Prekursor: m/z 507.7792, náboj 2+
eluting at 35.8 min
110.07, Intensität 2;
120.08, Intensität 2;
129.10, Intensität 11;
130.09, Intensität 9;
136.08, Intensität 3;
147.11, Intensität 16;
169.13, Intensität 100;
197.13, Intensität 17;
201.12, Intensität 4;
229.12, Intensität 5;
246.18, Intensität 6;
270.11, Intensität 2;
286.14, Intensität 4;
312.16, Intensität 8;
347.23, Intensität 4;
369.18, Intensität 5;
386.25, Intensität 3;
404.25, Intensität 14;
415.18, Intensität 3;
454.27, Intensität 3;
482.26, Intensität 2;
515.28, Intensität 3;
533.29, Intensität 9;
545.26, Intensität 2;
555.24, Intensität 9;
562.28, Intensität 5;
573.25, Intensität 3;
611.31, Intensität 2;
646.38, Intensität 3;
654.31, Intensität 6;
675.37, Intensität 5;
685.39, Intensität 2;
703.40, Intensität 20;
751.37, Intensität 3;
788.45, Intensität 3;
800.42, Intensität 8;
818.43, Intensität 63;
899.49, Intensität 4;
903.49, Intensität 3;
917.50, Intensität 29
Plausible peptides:
* PVDGLEGTVK (very high, 99%)
Chemical formula: C44H75N11O16
Mass error: +4.5 ppm
Explained intensity: 87%
Bonds covered: 9 of 9
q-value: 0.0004
From protein: Dihydrolipoyl dehydrogenase, mitochondrial (LPD1, P09624)
Position in protein: 151-160
Peptide ends: one end was not made by the enzyme
Fragment matches: 169.13 a2; 818.43 y8; 917.50 y9; 703.40 y7; 197.13 b2; 147.11 y1; 404.25 y4; 129.10 y1-H2O; 130.09 y1-NH3; 533.29 y5; 312.16 b3; 800.42 y8-H2O; 246.18 y2; 369.18 b4; 286.14 internal DGL; 201.12 internal TV; 347.23 y3; 899.49 y9-H2O; 751.37 b8-H2O; 386.25 y4-H2O; 415.18 internal DGLE; 454.27 a5; 515.28 y5-H2O; 646.38 y6; 482.26 b5; 685.39 y7-H2O; 611.31 b6

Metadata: The sample derives from Saccharomyces cerevisiae. The sample: material: mitochondria; genotype: fmp40 deletion; method: Orbitrap Exploris 480, DDA positive mode. Peptides were produced with trypsin as the protease. Fragmentation method: HCD.